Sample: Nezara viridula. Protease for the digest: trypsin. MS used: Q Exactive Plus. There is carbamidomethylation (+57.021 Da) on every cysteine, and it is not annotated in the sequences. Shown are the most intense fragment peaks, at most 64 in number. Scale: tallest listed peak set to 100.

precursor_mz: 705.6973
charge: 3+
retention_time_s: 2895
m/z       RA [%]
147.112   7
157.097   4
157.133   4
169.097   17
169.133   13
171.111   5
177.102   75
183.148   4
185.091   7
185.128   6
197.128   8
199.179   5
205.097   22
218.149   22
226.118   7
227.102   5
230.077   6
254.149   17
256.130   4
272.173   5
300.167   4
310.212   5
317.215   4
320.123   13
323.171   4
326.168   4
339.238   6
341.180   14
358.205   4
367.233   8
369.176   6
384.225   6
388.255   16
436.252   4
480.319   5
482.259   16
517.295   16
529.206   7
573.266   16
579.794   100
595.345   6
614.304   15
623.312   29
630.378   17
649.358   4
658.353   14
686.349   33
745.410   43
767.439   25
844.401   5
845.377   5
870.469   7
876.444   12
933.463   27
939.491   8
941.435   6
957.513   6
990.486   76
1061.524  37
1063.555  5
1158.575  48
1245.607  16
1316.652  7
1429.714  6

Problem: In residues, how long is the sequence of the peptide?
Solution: Number of residues: 22.

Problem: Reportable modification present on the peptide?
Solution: No, none to report.

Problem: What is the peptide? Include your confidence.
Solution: GFDGPVIIASPAGGMDIEAVAK
Est. probability: 99%

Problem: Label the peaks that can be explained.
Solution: 147.11: y1; 157.10: int SP-CO; 157.13: int IA-CO; 169.10: int PA; 169.13: int PV-CO; 171.11: int AV; 177.10: a2; 185.09: int SP; 185.13: int IA; 197.13: int PV; 205.10: b2; 218.15: y2; 226.12: int PAG; 254.15: int GPV; 256.13: int ASP; 310.21: int PVI; 317.22: y3; 320.12: b3; 367.23: int GPVI; 369.18: int DGPV; 388.26: y4; 517.30: y5; 529.21: int PAGGMD; 573.27: b6; 579.79: y12^2; 614.30: y13-H2O^2; 623.31: y13^2; 630.38: y6; 658.35: a7; 686.35: b7; 745.41: y7; 870.47: b9; 876.44: y8; 933.46: y9; 939.49: b10-H2O; 957.51: b10; 990.49: y10; 1061.52: y11; 1158.58: y12; 1245.61: y13; 1316.65: y14; 1429.71: y15